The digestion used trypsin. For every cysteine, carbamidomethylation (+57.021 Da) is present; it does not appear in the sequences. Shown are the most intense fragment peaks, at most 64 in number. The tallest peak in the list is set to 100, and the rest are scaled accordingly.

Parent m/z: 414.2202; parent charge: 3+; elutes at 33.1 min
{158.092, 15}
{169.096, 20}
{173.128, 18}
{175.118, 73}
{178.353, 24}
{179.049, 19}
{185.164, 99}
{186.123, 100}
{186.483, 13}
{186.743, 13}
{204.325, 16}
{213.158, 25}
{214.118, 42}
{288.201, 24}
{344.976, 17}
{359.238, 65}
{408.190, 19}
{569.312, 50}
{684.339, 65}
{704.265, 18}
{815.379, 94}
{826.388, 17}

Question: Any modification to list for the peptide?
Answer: No, none to report.

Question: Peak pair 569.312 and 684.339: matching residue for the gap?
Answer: Taking the difference yields 115.027, in agreement with aspartate (D), residue mass 115.027.

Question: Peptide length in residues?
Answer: 11 amino acid residues.

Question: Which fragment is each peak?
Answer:
* 158.092 = y1-NH3
* 175.118 = y1
* 185.164 = a2
* 186.123 = int VN-CO
* 213.158 = b2
* 214.118 = int VN
* 408.190 = y7^2
* 569.312 = y5
* 684.339 = y6
* 815.379 = y7

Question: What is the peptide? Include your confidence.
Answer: LVNVMDSGLHR
Assignment confidence: secure

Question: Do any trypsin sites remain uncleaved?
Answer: The peptide contains none.

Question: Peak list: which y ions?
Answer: y1, y5, y6 and y7.